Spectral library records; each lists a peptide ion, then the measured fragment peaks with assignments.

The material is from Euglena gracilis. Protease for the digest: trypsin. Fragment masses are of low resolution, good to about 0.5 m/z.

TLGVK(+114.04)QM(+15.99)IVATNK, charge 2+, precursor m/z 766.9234
-----
(244.1 23.5%) [a3 or y2-NH3]
(261.1 31.1%) [y2]
(343.2 19.5%) [a4]
(371.2 22.4%) [b4]
(371.2 16.0%)
(433.2 55.2%) [y4]
(444.7 15.9%) [b7++]
(513.5 18.4%)
(527.3 15.5%)
(532.3 19.6%) [y5]
(550.3 14.0%)
(581.8 47.3%) [y9++]
(582.3 29.8%)
(602.8 13.8%)
(613.3 51.1%) [b5]
(627.8 24.1%)
(628.3 20.1%) [y6-NH3]
(631.8 34.1%) [y10++]
(645.4 39.2%) [y6]
(659.8 82.1%)
(660.3 100.0%) [y11++]
(660.4 18.3%)
(660.8 48.1%)
(709.9 24.6%)
(709.9 20.3%)
(716.9 20.5%) [y12++]
(734.9 50.4%)
(735.9 20.7%)
(741.4 41.8%) [b6]
(749.9 19.1%)
(758.9 23.7%) [precursor-NH3++]
(769.1 13.8%)
(772.6 19.0%)
(792.4 40.8%) [y7]
(868.7 17.6%)
(920.5 31.9%) [y8]
(921.5 42.5%)
(966.8 20.5%)
(1162.6 20.9%) [y9]
(1320.7 21.1%)
-----
Confidence in the match: near certain